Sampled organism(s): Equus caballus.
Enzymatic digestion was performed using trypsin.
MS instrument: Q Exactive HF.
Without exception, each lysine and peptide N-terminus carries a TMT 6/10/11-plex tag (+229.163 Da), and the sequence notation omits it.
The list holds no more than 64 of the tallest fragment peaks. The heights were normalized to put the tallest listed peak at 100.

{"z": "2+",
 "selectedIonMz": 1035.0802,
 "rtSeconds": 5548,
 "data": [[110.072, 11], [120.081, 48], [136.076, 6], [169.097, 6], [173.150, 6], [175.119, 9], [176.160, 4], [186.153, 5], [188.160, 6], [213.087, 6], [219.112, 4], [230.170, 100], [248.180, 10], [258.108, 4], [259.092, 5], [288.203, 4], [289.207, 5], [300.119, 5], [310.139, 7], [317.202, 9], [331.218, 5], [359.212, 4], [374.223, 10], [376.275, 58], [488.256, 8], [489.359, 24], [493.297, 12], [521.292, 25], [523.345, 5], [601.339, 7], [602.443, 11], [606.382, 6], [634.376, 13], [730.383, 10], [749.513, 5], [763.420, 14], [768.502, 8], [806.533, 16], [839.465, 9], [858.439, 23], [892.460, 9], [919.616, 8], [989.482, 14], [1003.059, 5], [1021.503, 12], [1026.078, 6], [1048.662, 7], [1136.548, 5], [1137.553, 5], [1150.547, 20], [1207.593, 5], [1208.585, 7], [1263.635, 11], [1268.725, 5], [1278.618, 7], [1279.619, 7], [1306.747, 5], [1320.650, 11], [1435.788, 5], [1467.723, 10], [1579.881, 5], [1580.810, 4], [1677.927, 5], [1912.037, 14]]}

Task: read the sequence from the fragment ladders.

The neutral mass is 2068.146 Da for the 2+ precursor at m/z 1035.0802.

We read the y series from the C-terminus, starting from water plus a proton (19.018):
y1 376.275: +357.257 = K(+229.16)
y2 489.359: +113.084 = L/I
y3 602.443: +113.084 = L/I
y4 749.513: +147.070 = F
y5 806.533: +57.020 = G
y6 919.616: +113.083 = L/I
y7 1048.662: +129.046 = E
y9 1306.747: +258.085 = maybe E + E
y10 1435.788: +129.041 = E
Gap from the last y ion to MH+: 633.37 = unidentified residues

From a start of one proton (1.007), the b ions read from the N-terminal end:
b1 317.202: +316.195 = S with the terminal +229.16
b2 374.223: +57.021 = G
b3 521.292: +147.069 = F
b4 634.376: +113.084 = L/I
b5 763.420: +129.044 = E
b6 892.460: +129.040 = E
b7 1021.503: +129.043 = E
b8 1150.547: +129.044 = E
b9 1263.635: +113.088 = L/I
b10 1320.650: +57.015 = G
b11 1467.723: +147.073 = F
b12 1580.810: +113.087 = L/I
Beyond the last b ion, up to the whole peptide (MH+, less water): 470.33 = possibly K(+229.16) + L/I (order not shown)

Peptide: SGFIEEEELGFILK | calculated mass: 2068.150 Da. The ladders do not distinguish L from I.

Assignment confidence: 0.99
Annotation: 120.081 = F immonium | 230.170 = intact tag | 259.092 = EE internal | 289.207 = a1 | 317.202 = b1 | 374.223 = b2 | 376.275 = y1 | 489.359 = y2 | 493.297 = a3 | 521.292 = b3 | 602.443 = y3 | 606.382 = a4 | 634.376 = b4 | 749.513 = y4 | 763.420 = b5 | 806.533 = y5 | 839.465 = y12-H2O 2+ | 892.460 = b6 | 919.616 = y6 | 1021.503 = b7 | 1026.078 = prec-H2O 2+ | 1048.662 = y7 | 1150.547 = b8 | 1263.635 = b9 | 1306.747 = y9 | 1320.650 = b10 | 1435.788 = y10 | 1467.723 = b11 | 1580.810 = b12 | 1677.927 = y12-H2O